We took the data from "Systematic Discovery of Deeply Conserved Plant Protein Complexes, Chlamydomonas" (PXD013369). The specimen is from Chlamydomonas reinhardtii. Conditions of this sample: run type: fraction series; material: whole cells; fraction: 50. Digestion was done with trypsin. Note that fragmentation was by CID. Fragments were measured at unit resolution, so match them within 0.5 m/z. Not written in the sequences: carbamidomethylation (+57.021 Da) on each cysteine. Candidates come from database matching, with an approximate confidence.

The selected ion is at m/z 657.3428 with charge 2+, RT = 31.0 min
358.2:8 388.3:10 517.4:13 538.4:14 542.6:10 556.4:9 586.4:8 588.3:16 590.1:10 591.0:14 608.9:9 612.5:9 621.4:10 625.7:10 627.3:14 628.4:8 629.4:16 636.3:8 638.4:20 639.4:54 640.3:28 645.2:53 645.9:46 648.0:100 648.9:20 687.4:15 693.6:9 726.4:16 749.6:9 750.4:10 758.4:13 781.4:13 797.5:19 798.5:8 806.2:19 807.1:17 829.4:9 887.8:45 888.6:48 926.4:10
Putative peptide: AAAEAAAAVAEGGVR
P(correct): 99%
Could also be: none
Share of listed intensity explained: 35%; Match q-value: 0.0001; Protein's organism: Chlamydomonas reinhardtii; Precursor neutral mass: 1312.671 Da; Residues whose order the peaks leave open: A3-A6, G12-R15
Peak identities: y4 388.3, y5 517.4, b7 556.4, y13 2+ 586.4, y6 588.3, b8 627.3, b8 13C 628.4, prec-H2O 2+ 648.0, y7 687.4, b9 726.4, y8 758.4, b10 797.5, b10 13C 798.5, y9 829.4, b11 926.4